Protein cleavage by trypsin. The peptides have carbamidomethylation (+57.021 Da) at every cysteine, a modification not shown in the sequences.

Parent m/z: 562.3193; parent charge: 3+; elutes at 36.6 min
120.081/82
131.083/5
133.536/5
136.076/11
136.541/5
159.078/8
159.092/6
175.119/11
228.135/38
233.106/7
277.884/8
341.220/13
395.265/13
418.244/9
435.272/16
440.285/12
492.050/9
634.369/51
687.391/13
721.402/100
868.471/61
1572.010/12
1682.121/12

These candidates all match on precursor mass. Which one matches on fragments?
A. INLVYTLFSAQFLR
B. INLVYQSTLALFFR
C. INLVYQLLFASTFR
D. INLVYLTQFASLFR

Choice A, INLVYTLFSAQFLR.

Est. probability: 0.99
Fragment annotation: {"120.081": "Imm-F", "131.083": "internal SA-CO", "136.076": "Imm-Y", "159.078": "internal SA", "175.119": "y1", "228.135": "b2", "341.220": "b3", "418.244": "y3-NH3", "435.272": "y3", "440.285": "b4", "634.369": "y5", "721.402": "y6", "868.471": "y7"}